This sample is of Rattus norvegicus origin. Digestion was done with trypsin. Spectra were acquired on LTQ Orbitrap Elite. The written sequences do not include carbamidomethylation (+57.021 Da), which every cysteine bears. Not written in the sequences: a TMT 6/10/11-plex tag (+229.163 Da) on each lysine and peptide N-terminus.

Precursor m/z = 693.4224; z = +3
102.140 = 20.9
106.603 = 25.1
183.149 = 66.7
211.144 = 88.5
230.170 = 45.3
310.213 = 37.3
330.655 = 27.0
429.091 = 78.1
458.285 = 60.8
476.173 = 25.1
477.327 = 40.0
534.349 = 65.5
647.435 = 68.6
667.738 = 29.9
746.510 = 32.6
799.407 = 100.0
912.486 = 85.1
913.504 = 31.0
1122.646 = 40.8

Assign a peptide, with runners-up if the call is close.
DLPDEIPLPLVIGTK, probability 99%

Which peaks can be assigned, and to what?
183.149 -> LP-CO internal, 211.144 -> LP internal, 230.170 -> cleaved tag, 310.213 -> PLV internal, 458.285 -> b2, 477.327 -> y2, 534.349 -> y3, 647.435 -> y4, 746.510 -> y5, 799.407 -> b5, 912.486 -> b6, 1122.646 -> b8

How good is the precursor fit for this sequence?
+0.6 ppm, based on a calculated m/z of 693.4220.

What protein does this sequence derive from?
Lin-9 DREAM MuvB core complex component (Lin9, M0R885), residues 227 to 241.

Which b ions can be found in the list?
b2, b5, b6 and b8.

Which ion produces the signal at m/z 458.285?
What appears at m/z 458.285 is b2, namely the first 2 residues (DL), charge 1+.